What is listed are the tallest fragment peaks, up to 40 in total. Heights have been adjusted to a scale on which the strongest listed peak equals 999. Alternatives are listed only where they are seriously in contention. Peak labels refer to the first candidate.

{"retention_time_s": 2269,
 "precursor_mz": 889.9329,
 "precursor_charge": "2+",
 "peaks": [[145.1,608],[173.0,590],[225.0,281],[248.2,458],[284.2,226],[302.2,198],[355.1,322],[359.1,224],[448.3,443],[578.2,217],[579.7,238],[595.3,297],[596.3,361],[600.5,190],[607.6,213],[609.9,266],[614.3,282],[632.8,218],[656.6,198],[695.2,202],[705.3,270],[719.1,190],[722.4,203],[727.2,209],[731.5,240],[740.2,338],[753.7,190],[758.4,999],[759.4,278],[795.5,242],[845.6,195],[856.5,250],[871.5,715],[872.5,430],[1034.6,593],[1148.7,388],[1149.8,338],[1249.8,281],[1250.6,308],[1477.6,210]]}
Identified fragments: 758.4 y6+, 871.5 y7+, 145.1 a2+, 1034.6 y8+, 173.0 b2+, 248.2 y2+, 448.3 y4+, 872.5 y7+ 13C, 1148.7 y9+, 1149.8 y9+ 13C, 595.3 y5+, 614.3 b6-NH3+, 1249.8 y10+, 759.4 y6+ 13C, 284.2 b3-H2O+, 1477.6 y12+, 302.2 b3+
Best candidate: TAENNTNYIYFTVTK (confidence 99%)
Formula: C80H119N19O27
Theoretical neutral mass: 1777.8523 Da
Error: -0.6 ppm
Explained intensity: 57%
Cleavages seen: 10 of 14
Source protein: Uncharacterized protein (Ccel_0402, B8I5X0)
Location: 102-116
Protein's organism: Ruminiclostridium cellulolyticum

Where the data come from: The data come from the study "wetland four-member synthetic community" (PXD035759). Cell pellets lysed in SDS/DTT buffer at 60 °C, TCA/acetone precipitation, filter-aided sample preparation with Trypsin/LysC digestion; 2D-LC-MS/MS, label-free, on an Orbitrap instrument. Recorded for this sample: organism: Ruminiclostridium cellulolyticum + Desulfovibrio vulgaris + Methanospirillum hungatei + Methanosaeta concilii; strain: H10 + Hildenborough + JF-1 + GP6; material: cells (quad-culture cell pellet); medium: modified VM medium with 10 g/L cellulose. Digestion was done with trypsin. Instrument = LTQ Orbitrap Elite; fragmentation = HCD. Fragment m/z values are accurate only to about 0.5.